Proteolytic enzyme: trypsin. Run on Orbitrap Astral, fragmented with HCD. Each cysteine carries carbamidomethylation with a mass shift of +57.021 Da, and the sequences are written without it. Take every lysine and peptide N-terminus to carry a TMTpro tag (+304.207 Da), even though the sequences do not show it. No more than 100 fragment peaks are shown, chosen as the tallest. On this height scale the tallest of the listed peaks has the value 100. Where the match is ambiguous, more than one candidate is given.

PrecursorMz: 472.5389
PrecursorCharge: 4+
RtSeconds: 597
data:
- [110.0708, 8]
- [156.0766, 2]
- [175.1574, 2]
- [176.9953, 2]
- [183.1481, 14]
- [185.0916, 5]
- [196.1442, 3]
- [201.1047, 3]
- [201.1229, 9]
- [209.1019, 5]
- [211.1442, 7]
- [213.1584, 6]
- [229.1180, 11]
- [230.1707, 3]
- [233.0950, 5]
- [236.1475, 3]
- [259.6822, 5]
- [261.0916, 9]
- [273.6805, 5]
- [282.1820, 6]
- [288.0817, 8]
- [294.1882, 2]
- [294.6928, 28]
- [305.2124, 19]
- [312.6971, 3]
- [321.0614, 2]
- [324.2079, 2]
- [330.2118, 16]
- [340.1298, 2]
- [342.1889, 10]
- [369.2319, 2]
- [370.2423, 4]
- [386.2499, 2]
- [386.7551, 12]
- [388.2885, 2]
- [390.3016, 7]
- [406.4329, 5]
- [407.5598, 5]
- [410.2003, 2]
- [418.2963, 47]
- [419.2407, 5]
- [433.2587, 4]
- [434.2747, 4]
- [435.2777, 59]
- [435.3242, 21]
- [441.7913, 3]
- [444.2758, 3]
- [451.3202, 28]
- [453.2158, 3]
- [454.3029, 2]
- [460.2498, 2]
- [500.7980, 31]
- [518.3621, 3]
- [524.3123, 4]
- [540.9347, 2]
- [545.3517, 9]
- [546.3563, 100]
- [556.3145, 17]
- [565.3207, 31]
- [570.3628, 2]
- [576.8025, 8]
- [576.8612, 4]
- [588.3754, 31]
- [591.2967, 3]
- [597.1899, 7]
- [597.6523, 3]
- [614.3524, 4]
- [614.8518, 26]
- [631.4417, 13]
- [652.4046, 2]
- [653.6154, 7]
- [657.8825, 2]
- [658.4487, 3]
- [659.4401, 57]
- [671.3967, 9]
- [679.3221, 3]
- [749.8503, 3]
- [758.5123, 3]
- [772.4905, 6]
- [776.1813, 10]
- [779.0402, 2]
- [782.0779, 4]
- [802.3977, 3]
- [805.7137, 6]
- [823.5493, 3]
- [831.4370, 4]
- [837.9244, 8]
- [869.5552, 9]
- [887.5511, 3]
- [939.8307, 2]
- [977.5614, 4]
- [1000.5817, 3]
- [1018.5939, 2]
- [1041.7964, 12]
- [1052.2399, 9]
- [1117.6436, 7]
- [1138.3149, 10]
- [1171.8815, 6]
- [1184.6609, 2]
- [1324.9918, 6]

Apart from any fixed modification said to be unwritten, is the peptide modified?
No, nothing to report.

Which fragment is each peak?
110.0708 (Imm-H), 183.1481 (int. PL-CO), 201.1229 (int. VE-CO), 209.1019 (int. AH), 211.1442 (int. PL), 213.1584 (int. IV), 229.1180 (int. VE), 233.0950 (int. EM-CO), 261.0916 (int. EM), 282.1820 (int. PLA), 294.6928 (y2 2+), 305.2124 (cleaved tag), 330.2118 (y3 2+), 386.7551 (y4 2+), 390.3016 (a1), 418.2963 (b1), 419.2407 (int. PLAH), 435.2777 (y5 2+), 451.3202 (y1), 500.7980 (y6 2+), 518.3621 (a2), 546.3563 (b2), 556.3145 (y7-H2O 2+), 565.3207 (y7 2+), 588.3754 (y2), 614.8518 (y8 2+), 631.4417 (a3), 659.4401 (b3), 671.3967 (y9 2+), 758.5123 (b4), 772.4905 (y4), 869.5552 (y5), 887.5511 (b5), 1000.5817 (y6), 1018.5939 (b6)

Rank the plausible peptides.
LQIVEMPLAHK
Reliability: near certain

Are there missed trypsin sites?
None were missed.

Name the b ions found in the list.
b1, b2, b3, b4, b5 and b6.

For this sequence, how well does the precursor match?
The error is -2.3 ppm relative to the theoretical m/z of 472.5400.